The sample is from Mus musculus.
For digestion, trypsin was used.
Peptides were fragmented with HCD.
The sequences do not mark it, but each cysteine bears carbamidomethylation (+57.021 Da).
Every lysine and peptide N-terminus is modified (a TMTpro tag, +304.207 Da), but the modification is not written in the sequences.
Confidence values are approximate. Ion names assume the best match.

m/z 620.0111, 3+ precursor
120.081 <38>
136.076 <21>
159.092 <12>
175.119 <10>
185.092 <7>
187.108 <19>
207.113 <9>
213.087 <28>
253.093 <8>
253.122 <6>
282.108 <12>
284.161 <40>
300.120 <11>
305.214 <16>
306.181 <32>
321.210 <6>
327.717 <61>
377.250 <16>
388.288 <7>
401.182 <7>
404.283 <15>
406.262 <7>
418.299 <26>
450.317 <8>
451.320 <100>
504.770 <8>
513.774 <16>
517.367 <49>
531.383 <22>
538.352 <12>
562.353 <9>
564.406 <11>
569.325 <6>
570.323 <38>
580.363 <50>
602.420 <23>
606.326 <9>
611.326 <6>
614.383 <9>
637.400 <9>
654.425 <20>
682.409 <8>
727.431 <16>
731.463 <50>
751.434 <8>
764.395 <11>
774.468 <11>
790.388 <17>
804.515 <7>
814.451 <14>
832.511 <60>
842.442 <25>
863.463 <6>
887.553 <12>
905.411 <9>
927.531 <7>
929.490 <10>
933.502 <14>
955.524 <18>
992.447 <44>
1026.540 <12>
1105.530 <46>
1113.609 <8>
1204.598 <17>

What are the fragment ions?
b3++ 327.717, b2 517.367, y9 1105.530, y8 992.447, b3 654.425, y6 790.388, y10 1204.598, intact tag 305.214, b4++ 377.250, b1 404.283, y1 175.119, y7 905.411

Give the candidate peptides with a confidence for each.
VIHVLSDNELCVR [0.99]

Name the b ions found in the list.
b1, b2, b3 and b4.

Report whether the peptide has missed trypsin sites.
It has none.

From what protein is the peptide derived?
DnaJ heat shock protein family (Hsp40) member C13 (Dnajc13, D4AFX7), residues 2077 to 2089.

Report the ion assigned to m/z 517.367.
At m/z 517.367 the ion is b2, which denotes the first 2 residues (VI), charge 1+.